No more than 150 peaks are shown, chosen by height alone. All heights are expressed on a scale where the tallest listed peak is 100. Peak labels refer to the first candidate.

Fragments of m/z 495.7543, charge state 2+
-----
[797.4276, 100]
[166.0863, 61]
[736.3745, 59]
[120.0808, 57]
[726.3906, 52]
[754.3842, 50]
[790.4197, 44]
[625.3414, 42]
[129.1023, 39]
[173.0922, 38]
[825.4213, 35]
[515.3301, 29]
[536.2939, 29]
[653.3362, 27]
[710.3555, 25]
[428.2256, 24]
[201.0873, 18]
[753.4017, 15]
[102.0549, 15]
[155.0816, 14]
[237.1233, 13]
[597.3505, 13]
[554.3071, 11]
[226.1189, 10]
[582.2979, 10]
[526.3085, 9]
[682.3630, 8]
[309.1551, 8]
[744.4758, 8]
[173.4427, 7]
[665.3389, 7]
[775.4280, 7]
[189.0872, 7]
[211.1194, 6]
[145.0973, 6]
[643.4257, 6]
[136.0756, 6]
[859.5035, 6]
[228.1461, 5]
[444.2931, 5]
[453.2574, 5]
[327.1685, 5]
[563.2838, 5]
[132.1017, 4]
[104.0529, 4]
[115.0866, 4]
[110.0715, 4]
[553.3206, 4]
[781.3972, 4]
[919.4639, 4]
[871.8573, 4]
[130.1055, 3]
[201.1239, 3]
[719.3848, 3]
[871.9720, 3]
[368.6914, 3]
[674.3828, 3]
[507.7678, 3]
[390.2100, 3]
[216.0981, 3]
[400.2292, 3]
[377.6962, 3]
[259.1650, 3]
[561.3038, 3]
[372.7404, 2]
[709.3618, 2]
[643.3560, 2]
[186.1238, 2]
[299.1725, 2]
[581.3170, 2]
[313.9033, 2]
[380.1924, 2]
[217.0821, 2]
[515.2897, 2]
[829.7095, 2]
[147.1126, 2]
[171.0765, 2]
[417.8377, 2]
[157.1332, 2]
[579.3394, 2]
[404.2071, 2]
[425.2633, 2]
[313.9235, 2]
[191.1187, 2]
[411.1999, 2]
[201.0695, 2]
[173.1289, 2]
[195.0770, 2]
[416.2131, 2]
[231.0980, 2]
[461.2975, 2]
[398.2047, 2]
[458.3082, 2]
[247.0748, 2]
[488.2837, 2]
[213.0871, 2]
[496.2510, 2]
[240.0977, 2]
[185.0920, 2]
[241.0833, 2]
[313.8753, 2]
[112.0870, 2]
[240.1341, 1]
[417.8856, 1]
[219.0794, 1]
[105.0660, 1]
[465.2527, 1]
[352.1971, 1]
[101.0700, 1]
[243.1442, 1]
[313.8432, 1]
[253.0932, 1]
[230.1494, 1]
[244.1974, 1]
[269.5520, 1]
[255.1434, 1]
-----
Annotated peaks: imm E 102.0549 | imm R-NH3 112.0870 | imm F 120.0808 | internal-PG 155.0816 | y1 166.0863 | a2 173.0922 | b2 201.0873 | internal-PGA 226.1189 | internal-AR 228.1461 | y2 237.1233 | b7^2 327.1685 | b8-H2O^2 368.6914 | b8^2 377.6962 | internal-PGATA 398.2047 | a4 400.2292 | b9-H2O^2 404.2071 | b4-NH3 411.1999 | b4 428.2256 | a6 554.3071 | y6 563.2838 | b6 582.2979 | a7 625.3414 | b7 653.3362 | y7 719.3848 | a8 726.3906 | b8-H2O 736.3745 | b8 754.3842 | y8 790.4197 | a9 797.4276 | b9 825.4213 | y9 919.4639
Shortlist:
  AEARPGATAF: very strong
Chemical formula: C43H67N13O14
Monoisotopic mass: 989.4930 Da
Intensity explained: 65%
Cleavages seen: 8 of 9
Organism: Homo sapiens

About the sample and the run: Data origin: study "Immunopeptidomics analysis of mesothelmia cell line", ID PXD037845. This sample is of Homo sapiens origin. Enzyme field: none; sample not digested. The mass spectrometer was Orbitrap Fusion.